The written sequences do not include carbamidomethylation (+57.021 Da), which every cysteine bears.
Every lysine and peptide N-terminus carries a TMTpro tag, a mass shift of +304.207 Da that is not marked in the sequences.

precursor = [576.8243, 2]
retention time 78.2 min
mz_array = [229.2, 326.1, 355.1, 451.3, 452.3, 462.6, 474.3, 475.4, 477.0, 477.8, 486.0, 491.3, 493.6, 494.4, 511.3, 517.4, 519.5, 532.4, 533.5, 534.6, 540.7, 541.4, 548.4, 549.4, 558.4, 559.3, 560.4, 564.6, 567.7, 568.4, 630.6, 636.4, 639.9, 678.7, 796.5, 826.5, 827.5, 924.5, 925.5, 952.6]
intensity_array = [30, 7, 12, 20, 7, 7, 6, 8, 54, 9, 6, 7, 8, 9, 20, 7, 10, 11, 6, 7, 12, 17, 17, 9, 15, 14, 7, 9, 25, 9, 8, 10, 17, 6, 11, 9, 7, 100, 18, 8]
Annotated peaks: 229.2 = y2 | 517.4 = y4 | 636.4 = b3 | 796.5 = b4 | 924.5 = b5 | 567.7 = precursor-H2O 2+ | 925.5 = b5 M+1
Likeliest peptide: FALCQPL (confidence 98%)
Elemental formula: C47[13C]7H86N10[15N]2O13S; Theoretical neutral mass: 1151.6334 Da; Explained intensity: 35%; Cleavages seen: 3 of 6; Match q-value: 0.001; From protein: TBC1 domain family member 24 (TBC1D24, Q9ULP9); Location: 361-367; Taxon: Homo sapiens

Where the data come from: The sample analysed here came from Homo sapiens. The sample: material: retina (macular punch inferior to fovea); mixed in multiplex: post-mortem interval 12 h and 18 h, 7 donors; fraction: high pH fraction 29% acetonitrile. For digestion, trypsin was used. Fragmentation by CID; spectra measured on Orbitrap Eclipse. Low-resolution MS/MS; allow 0.5 m/z on fragment masses.